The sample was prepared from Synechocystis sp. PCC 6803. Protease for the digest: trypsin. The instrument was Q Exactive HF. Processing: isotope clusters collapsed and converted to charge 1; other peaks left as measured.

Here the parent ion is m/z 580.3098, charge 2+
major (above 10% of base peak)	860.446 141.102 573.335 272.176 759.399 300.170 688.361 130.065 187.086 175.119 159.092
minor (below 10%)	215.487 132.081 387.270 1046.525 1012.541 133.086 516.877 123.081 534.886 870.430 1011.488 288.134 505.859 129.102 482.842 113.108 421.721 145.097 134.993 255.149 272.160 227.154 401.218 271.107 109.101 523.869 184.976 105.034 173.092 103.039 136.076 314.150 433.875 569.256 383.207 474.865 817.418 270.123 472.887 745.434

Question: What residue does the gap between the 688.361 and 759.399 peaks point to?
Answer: The gap equals 71.038 and corresponds to alanine (A), which has a residue mass of 71.037.

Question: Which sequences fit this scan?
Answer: LWTADGELVR - confident, 99%

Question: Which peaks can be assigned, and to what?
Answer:
y1 +R 175.12
y3 +LV 387.27
y5 +GE 573.34
y6 +D 688.36
y7 +A 759.40
y8 +T 860.45
y9 +W 1046.53
b2 +LW 300.17
b3 +T 401.22
y8-H2O++ 421.72
b3-H2O 383.21
a2 272.18
int TA-CO 145.10
int TA 173.09
int WT-H2O 270.12
int WT 288.13
imm. W 159.09

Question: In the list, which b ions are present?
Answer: b2 and b3.